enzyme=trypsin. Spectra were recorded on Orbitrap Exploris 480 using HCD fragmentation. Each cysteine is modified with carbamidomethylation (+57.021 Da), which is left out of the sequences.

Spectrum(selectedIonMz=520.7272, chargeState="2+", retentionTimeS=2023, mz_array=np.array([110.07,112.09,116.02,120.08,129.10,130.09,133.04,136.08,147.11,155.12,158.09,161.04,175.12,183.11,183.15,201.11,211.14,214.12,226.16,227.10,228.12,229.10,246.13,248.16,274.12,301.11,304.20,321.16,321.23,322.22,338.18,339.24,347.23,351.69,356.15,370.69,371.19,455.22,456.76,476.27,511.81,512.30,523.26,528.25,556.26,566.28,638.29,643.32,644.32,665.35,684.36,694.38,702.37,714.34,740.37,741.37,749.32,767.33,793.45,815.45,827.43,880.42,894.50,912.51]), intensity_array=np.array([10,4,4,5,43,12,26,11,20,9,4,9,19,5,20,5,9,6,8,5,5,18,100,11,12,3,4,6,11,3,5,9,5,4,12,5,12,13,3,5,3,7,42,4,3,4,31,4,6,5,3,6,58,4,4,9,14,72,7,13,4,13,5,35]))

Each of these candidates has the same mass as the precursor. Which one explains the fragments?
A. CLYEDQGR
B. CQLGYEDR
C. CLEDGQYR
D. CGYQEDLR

Select C (CLEDGQYR). Matched b and y ion counts: 4 for A, 2 for B, 7 for C and 2 for D.

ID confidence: 99%
Explained peaks:
112.09,immonium R-NH3
133.04,a1
136.08,immonium Y
158.09,y1-NH3
175.12,y1
246.13,a2
274.12,b2
301.11,int(DGQ)
321.16,y2-NH3
338.18,y2
523.26,y4
638.29,y5
749.32,y6-H2O
767.33,y6
880.42,y7
Further peaks fit a co-eluting peptide: KPLPEEVTK (2+, m/z 520.80): y1 147.11, b2 226.16, y2 248.16, b3 339.24, y3 347.23, y4 476.27, b6 694.38, y6 702.37, b7 793.45, y7 815.45, b8 894.50, y8 912.51